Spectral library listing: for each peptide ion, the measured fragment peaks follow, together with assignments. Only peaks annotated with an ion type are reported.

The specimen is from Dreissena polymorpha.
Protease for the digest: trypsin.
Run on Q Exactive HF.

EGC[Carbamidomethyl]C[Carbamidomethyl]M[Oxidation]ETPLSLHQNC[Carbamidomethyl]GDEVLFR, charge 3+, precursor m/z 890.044
277.0845: 22 = int. M[Oxidation]E
280.1658: 18 = int. PLS-H2O
298.1752: 20 = int. PLS
322.1866: 18 = y2
329.0911: 75 = b3-H2O
435.2730: 19 = y3
534.3389: 18 = y4
663.3849: 46 = y5
687.8159: 60 = y11(2+)
787.8757: 30 = y13(2+)
835.4323: 30 = y7
884.4249: 23 = y15-NH3(2+)
892.9412: 100 = y15(2+)
943.4632: 38 = y16(2+)
995.4564: 33 = y8
1109.5017: 93 = y9
1220.5389: 32 = y10-NH3
1237.5601: 82 = y10
1374.6204: 65 = y11
1574.7383: 21 = y13
Probability: 99%

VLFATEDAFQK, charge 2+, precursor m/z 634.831
101.0712: 10 = imm. Q
102.0554: 8 = imm. E
120.0809: 98 = imm. F
129.1023: 35 = y1-H2O
130.0865: 9 = y1-NH3
147.1127: 14 = y1
159.0764: 9 = int. DA-CO
185.1647: 100 = a2
187.0712: 5 = int. DA
191.1180: 15 = int. FA-CO
213.1596: 56 = b2
219.1130: 14 = int. FA
233.1655: 11 = int. LF-CO
257.1613: 8 = y2-H2O
258.1448: 13 = y2-NH3
261.1593: 10 = int. LF
275.1711: 13 = y2
276.1345: 6 = int. FQ
346.1238: 7 = int. TED
360.2267: 6 = b3
417.1619: 9 = int. ATED
422.2400: 16 = y3
493.2780: 16 = y4
608.3022: 13 = y5
737.3439: 11 = y6
838.3912: 25 = y7
909.4271: 22 = y8
1056.4973: 22 = y9
Probability: 99%

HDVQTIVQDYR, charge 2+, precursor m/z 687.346
110.0715: 100 = imm. H
136.0756: 15 = imm. Y
158.0928: 3 = y1-NH3
175.1190: 18 = y1
215.1396: 5 = int. TI
253.0930: 43 = b2
334.1493: 12 = b3-H2O
338.1819: 49 = y2
352.1610: 7 = b3
480.2207: 7 = b4
563.2530: 3 = b5-H2O
581.2684: 6 = b5
680.3378: 6 = y5
793.4194: 9 = b7
894.4741: 10 = y7
1005.5027: 3 = y8-NH3
1022.5203: 10 = y8
1121.5913: 18 = y9
1236.6146: 15 = y10
Probability: 99%

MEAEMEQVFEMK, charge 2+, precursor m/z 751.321
104.0530: 55 = imm. M
120.0809: 94 = imm. F
129.1023: 54 = y1-H2O
130.0863: 21 = y1-NH3
147.1126: 25 = y1
173.0917: 14 = int. EA-CO
201.0851: 20 = int. EA
219.1487: 24 = int. VF-CO
228.1336: 14 = int. QV
233.0952: 85 = a2
247.1437: 16 = int. VF
258.1068: 11 = int. EQ
261.0901: 100 = b2
277.1187: 22 = int. FE
278.1520: 40 = y2
332.1261: 30 = b3
389.1848: 16 = y3-H2O
554.2645: 46 = y4
653.3321: 17 = y5
781.3919: 16 = y6
910.4269: 19 = y7
1041.4760: 23 = y8
1241.5457: 19 = y10
Probability: 99%

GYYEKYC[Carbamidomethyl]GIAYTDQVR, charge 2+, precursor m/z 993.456
175.1187: 18 = y1
193.0983: 12 = a2
221.0925: 7 = b2
240.1331: 27 = int. EK-H2O
258.1446: 6 = int. EK
293.1136: 24 = int. YE
384.1555: 27 = b3
402.2440: 30 = y3
513.1966: 5 = b4
517.2650: 7 = y4
618.3176: 7 = y5
737.3628: 6 = y12(2+)
781.3780: 14 = y6
786.3442: 8 = b6-H2O
804.3586: 17 = b6
852.4137: 37 = y7
964.3850: 4 = b7
965.4938: 6 = y8
1022.5227: 49 = y9
1182.5576: 67 = y10
1345.6201: 100 = y11
1473.7178: 16 = y12
Probability: 99%

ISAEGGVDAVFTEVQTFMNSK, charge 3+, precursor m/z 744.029
173.1293: 26 = a2
183.1122: 55 = b2-H2O
201.1233: 40 = b2
221.1282: 32 = int. FT-CO
234.1449: 52 = y2
249.1236: 26 = int. FT
254.1490: 36 = b3-H2O
330.1779: 21 = y3-H2O
331.1611: 28 = y3-NH3
348.1875: 88 = y3
401.1995: 20 = b4
479.2267: 82 = y4
626.2956: 72 = y5
727.3432: 100 = y6
729.3392: 56 = b8
782.3692: 23 = b9-H2O
800.3798: 53 = b9
837.3953: 26 = y7-H2O
838.3785: 83 = y7-NH3
855.4047: 92 = y7
881.4425: 21 = b10-H2O
899.4510: 52 = b10
937.4447: 21 = y8-NH3
954.4700: 80 = y8
1083.5087: 43 = y9
1184.5524: 49 = y10
1331.6217: 33 = y11
Probability: 99%